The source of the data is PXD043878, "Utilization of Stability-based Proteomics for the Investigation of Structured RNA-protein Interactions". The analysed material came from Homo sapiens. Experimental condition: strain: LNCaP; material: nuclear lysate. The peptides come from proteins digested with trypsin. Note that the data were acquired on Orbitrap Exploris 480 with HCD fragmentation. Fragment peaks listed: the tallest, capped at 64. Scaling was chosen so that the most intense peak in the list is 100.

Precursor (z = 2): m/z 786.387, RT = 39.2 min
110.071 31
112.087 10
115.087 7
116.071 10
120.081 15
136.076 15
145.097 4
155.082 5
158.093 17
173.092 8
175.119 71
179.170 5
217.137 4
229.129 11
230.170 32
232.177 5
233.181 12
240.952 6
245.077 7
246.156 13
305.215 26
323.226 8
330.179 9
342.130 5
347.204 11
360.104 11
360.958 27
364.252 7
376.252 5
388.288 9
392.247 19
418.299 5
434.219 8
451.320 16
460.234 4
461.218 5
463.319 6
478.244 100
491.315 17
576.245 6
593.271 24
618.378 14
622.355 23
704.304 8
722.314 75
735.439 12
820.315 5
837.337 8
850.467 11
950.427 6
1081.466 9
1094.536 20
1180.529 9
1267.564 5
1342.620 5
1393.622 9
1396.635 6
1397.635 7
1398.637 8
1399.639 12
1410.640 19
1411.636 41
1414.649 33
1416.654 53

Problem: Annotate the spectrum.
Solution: 478.24 [y4], 722.31 [y6], 175.12 [y1], 305.22 [intact tag], 593.27 [y5], 622.36 [b3], 1094.54 [b7], 392.25 [b1], 158.09 [y1-NH3], 491.32 [b2], 246.16 [y2], 735.44 [b4], 229.13 [y2-NH3], 850.47 [b5], 347.20 [y3], 360.10 [DED internal], 112.09 [immonium R-NH3], 1081.47 [y9], 1180.53 [y10], 330.18 [y3-NH3], 837.34 [y7], 173.09 [TA internal], 704.30 [y6-H2O], 364.25 [a1], 245.08 [DE internal], 950.43 [y8], 576.25 [y5-NH3], 463.32 [a2], 820.32 [y7-NH3], 155.08 [TA-H2O internal], 461.22 [y4-NH3], 460.23 [y4-H2O], 145.10 [TA-CO internal]

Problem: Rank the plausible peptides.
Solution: {"(tmtpro)-SVMIDEDMTAR": 0.99}

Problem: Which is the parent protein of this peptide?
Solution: Scaffold protein ILK (ILK, Q13418), residues 324 to 334.

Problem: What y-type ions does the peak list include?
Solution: y1, y2, y3, y4, y5, y6, y7, y8, y9 and y10.

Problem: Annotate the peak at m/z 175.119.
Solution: mz=175.119; ion=y1; description=the last residue (R), charge 1+

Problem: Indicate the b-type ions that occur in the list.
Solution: b1, b2, b3, b4, b5 and b7.